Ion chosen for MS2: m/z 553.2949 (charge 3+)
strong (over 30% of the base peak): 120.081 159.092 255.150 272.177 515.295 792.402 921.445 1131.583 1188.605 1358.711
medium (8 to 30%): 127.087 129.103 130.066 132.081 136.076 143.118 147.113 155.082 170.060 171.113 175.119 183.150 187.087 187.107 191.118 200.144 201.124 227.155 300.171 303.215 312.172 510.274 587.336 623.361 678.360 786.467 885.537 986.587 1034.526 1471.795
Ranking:
#1 WLGLGPLENYPDRK | firm, 99%
Modified residues: none | Intensity explained: 68% | Cleavages seen: 11 of 13
Annotation:
ion	m/z
internal GP-28	127.087
y1-18	129.103
immonium Y	136.076
internal LG-28	143.118
y1	147.113
internal GP	155.082
immonium W	159.092
internal LG	171.113
a2	272.177
b2	300.171
y2	303.215
y4	515.295
y5	678.360
y6	792.402
y7	921.445
y8	1034.526
y9	1131.583
y10	1188.605
y12	1358.711
y13	1471.795

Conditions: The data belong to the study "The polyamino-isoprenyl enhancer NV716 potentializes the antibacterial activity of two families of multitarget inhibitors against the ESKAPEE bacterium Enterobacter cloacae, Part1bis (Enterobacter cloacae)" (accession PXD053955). Origin (species): Enterobacter cloacae. Recorded for this sample: strain: ATCC 23355; material: cell lysate; extract: streptavidin enrichment of click-labelled proteins. Enzyme used for proteolysis: trypsin. The data come from Q Exactive Plus. Fragment m/z values are singly charged equivalents where a charge could be assigned, and as recorded otherwise.